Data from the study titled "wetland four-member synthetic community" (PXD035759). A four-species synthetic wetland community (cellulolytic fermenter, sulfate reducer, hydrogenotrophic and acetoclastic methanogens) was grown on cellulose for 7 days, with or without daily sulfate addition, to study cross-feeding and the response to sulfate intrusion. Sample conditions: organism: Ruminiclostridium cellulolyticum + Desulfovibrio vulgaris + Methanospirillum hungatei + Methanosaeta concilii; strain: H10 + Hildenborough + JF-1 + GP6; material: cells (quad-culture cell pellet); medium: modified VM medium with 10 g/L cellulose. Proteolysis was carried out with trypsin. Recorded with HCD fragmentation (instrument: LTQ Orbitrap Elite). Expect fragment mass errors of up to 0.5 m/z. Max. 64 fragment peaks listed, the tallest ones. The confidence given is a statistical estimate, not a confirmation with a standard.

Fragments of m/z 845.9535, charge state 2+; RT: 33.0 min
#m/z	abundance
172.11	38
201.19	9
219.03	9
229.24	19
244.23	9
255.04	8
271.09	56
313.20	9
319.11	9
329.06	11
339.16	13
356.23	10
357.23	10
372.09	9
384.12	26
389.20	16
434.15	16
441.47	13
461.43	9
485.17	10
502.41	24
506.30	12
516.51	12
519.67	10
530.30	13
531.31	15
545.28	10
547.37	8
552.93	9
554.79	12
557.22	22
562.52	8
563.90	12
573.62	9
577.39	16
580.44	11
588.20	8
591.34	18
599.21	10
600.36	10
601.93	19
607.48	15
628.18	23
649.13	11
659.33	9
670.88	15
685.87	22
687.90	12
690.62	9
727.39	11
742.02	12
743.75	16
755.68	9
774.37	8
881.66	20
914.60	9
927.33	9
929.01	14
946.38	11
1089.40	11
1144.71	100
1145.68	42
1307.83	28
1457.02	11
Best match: GNVLYPTTAGEAVVTAK
Certainty: 0.99
Runners-up: n/a
Mods: none; Chemical formula: C75H123N19O25; Monoisotopic mass: 1689.8938 Da; Error: -0.8 ppm; Intensity explained: 38%; Bonds covered: 8 of 16; Taxon: Ruminiclostridium cellulolyticum; Observed mass: 1689.892 Da
Annotation:
- b2, 172.11
- y2-NH3, 201.19
- b3, 271.09
- y3, 319.11
- a4, 356.23
- b4, 384.12
- b5-NH3, 530.30
- b5, 547.37
- y6, 588.20
- b7-H2O, 727.39
- y8, 774.37
- y10, 946.38
- y12, 1144.71
- y12 isotope, 1145.68
- y13, 1307.83